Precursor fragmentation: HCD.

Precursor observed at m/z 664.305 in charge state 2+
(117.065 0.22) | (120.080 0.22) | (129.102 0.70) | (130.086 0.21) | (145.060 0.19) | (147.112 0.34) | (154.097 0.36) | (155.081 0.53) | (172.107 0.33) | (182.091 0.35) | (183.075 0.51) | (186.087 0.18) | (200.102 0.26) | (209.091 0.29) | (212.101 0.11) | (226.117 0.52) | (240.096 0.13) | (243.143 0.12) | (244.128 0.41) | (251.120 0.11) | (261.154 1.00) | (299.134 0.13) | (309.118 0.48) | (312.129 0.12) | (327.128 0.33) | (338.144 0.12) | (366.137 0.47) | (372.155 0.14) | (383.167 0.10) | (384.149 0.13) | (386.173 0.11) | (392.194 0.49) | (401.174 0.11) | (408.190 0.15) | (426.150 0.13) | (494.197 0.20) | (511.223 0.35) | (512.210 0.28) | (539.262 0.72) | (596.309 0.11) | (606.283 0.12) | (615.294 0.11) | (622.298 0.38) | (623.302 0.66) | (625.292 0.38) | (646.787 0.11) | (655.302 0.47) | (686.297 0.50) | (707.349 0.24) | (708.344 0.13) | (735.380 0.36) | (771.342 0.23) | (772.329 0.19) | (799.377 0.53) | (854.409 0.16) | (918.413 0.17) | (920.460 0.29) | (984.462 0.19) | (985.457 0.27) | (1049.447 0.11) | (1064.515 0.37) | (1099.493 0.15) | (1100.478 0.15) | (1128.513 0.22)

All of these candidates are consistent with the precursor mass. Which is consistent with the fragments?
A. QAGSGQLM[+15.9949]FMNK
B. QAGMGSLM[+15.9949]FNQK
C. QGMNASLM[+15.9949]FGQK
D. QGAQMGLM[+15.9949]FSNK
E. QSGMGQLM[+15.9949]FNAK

Option: A; peptide: QAGSGQLM[+15.9949]FMNK. In terms of matched b and y ions, the counts are 10 for A, 3 for B, 2 for C, 3 for D and 1 for E.

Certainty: 99%
Peaks accounted for: 117.065: int(GS-CO) | 120.080: imm. F | 129.102: y1-H2O+ | 130.086: y1-NH3+ | 145.060: int(GS) | 147.112: y1+ | 172.107: a2+ | 182.091: b2-H2O+ | 183.075: b2-NH3+ | 186.087: int(GQ) | 200.102: b2+ | 240.096: b3-NH3+ | 243.143: y2-H2O+ | 244.128: y2-NH3+ | 261.154: y2+ | 327.128: b4-NH3+ | 383.167: b5-H2O+ | 384.149: b5-NH3+ | 392.194: y3+ | 401.174: b5+ | 408.190: int(LM[+15.9949]F) | 426.150: int(M[+15.9949]FM) | 511.223: b6-H2O+ | 512.210: b6-NH3+ | 539.262: y4+ | 622.298: y5-CH4SO+ | 625.292: b7-NH3+ | 655.302: precursor-H2O++ | 686.297: y5+ | 735.380: y6-CH4SO+ | 771.342: b8-H2O+ | 772.329: b8-NH3+ | 799.377: y6+ | 918.413: b9-H2O+ | 920.460: y8-CH4SO+ | 984.462: y8+ | 1049.447: b10-H2O+ | 1064.515: y10-CH4SO+ | 1128.513: y10+